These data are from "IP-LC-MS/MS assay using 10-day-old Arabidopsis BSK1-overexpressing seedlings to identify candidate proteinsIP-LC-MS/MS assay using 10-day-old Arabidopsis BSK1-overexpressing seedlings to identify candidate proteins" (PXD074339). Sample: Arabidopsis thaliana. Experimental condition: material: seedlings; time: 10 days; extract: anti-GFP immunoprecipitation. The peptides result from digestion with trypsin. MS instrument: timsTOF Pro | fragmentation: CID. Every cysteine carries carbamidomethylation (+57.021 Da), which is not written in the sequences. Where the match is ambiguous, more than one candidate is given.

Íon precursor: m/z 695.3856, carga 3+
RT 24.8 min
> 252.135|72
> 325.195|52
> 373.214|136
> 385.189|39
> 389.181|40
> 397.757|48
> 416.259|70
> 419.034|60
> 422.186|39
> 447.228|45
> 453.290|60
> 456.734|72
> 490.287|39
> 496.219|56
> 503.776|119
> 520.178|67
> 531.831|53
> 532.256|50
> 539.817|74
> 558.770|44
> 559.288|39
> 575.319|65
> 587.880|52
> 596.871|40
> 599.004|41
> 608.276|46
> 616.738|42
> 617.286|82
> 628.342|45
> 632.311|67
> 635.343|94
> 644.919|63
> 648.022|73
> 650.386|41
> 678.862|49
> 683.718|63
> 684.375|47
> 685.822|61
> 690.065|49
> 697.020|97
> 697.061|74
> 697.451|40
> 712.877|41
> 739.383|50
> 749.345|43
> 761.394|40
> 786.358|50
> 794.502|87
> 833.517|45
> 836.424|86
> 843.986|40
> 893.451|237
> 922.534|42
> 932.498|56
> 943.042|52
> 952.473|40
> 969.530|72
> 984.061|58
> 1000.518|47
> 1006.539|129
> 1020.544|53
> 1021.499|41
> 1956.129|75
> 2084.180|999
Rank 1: KAAQAKPVQGVLGMDSEKVK - 0.90
Elemental formula: C90H158N26O28S | Calculated mass: 2083.1460 Da | Precursor mass error: -5.3 ppm | Share of listed intensity explained: 41% | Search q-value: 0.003 | Measured neutral mass: 2083.135 Da | Residues the ladder does not order: K1-V8, M14-V19
Annotated peaks:
p 2084.18
y(8) 893.45
y(9) 1006.54
y(9)++ 503.78
b(8) 794.50
y(7) 836.42
b(11)++ 539.82
b(19)++ 969.53
b(15)-NH3++ 739.38
b(8)++ 397.76
y(8)++ 447.23
b(9) 922.53
b(10)++ 490.29